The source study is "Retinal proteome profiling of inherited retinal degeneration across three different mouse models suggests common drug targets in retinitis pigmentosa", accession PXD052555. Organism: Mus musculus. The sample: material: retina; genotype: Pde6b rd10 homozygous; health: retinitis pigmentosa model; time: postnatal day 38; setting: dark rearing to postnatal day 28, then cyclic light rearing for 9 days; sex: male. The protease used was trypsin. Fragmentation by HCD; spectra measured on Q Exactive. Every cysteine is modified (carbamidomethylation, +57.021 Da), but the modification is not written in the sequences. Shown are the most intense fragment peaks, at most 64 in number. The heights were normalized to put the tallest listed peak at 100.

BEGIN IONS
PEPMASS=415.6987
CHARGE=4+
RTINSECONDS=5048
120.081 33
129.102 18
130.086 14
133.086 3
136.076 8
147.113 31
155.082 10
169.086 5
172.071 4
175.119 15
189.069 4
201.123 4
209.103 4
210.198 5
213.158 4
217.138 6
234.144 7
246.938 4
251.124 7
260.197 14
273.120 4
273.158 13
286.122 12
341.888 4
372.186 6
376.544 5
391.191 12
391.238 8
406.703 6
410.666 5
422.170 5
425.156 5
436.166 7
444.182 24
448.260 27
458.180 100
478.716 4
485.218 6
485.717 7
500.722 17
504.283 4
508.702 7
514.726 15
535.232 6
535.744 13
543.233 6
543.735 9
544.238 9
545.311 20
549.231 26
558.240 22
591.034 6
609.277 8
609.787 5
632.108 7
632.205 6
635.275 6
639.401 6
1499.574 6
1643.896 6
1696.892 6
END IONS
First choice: VTNGAFTGEISPGMIK + a calcium ion in place of two protons (+37.947 Da) (site open)
Estimated probability: 0.90
Competing matches: nothing close
Protein's organism: Mus musculus
Assigned peaks: 147.113 (y(1) +K), 260.197 (y(2) +I), 391.238 (y(3) +M), 448.260 (y(4) +G), 545.311 (y(5) +P), 273.158 (y(5)++), 485.218 (y(9)++), 535.744 (y(10)++ +T), 609.277 (y(11)++ +F), 201.123 (b(2) +VT), 372.186 (b(4) +NG), 129.102 (y(1)-H2O), 130.086 (y(1)-NH3), 273.120 (TNG internal), 286.122 (PGM internal), 120.081 (F immonium), 485.717 (y(9)++ isotope)